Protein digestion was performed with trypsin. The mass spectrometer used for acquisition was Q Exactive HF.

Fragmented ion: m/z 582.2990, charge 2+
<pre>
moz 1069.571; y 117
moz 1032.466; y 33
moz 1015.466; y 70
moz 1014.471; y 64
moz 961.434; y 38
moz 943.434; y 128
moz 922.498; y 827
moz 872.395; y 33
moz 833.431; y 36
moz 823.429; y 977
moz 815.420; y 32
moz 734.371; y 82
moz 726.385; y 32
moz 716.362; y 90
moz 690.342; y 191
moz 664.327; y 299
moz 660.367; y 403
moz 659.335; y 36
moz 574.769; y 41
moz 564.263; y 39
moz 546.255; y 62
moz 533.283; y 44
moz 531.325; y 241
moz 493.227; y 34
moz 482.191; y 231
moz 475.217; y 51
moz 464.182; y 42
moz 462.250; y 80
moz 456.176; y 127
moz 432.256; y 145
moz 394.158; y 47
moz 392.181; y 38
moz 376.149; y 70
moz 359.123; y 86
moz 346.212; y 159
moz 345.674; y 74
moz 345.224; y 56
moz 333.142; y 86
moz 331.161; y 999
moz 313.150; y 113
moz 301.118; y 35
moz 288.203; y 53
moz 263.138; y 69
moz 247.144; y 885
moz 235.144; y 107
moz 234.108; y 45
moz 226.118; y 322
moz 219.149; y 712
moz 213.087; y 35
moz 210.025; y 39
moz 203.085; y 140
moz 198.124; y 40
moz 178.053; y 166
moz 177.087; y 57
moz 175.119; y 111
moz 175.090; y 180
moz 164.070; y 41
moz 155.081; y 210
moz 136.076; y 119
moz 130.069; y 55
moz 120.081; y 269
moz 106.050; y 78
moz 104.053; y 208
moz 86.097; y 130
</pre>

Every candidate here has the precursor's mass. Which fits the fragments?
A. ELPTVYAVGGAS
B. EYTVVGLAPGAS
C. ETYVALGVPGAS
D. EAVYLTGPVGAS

Answer: C

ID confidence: confident
Annotation: 86.097 L/I immonium, 106.050 y1, 136.076 Y immonium, 177.087 y2, 213.087 b2-H2O, 226.118 int(PGA), 234.108 y3, 313.150 y4-H2O, 331.161 y4, 376.149 b3-H2O, 394.158 b3, 475.217 b4-H2O, 493.227 b4, 546.255 b5-H2O, 564.263 b5, 659.335 b6-H2O, 716.362 b7-H2O, 734.371 b7, 815.420 b8-H2O, 833.431 b8